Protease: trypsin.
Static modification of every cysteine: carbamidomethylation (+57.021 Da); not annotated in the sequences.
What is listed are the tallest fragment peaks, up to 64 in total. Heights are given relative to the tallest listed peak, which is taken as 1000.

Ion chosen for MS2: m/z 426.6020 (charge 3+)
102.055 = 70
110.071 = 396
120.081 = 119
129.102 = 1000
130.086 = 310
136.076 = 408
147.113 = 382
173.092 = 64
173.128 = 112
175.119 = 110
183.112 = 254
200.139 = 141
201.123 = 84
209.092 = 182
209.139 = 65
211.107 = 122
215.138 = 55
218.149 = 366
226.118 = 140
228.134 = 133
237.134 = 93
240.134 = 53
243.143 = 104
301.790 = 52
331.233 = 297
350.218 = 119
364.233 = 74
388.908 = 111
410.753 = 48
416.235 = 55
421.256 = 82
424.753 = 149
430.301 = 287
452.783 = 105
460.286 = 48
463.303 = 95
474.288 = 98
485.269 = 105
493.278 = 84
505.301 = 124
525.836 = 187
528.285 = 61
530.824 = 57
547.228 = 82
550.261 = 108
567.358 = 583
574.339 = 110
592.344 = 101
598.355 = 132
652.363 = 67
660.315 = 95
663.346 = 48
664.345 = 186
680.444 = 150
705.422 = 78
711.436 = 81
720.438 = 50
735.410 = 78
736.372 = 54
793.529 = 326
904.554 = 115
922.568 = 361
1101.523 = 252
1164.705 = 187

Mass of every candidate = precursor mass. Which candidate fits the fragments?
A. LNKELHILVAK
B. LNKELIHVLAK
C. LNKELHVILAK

B

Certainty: 0.99
Interpreted peaks:
102.06 immonium E
110.07 immonium H
129.10 y1-H2O
130.09 y1-NH3
147.11 y1
200.14 a2
201.12 y2-NH3
209.14 internal HV-CO
211.11 b2-NH3
218.15 y2
228.13 b2
237.13 internal HV
243.14 b4 2+
331.23 y3
350.22 internal IHV
364.23 internal LIH
388.91 y10 3+
416.24 b7-NH3 2+
421.26 internal HVLA
424.75 b7 2+
430.30 y4
452.78 y8-H2O 2+
463.30 internal LIHV
474.29 b8 2+
485.27 b4
493.28 internal ELIH
525.84 y9 2+
530.82 b9 2+
567.36 y5
574.34 y10-NH3 2+
598.36 b5
680.44 y6
711.44 b6
793.53 y7
904.55 y8-H2O
922.57 y8
1164.71 y10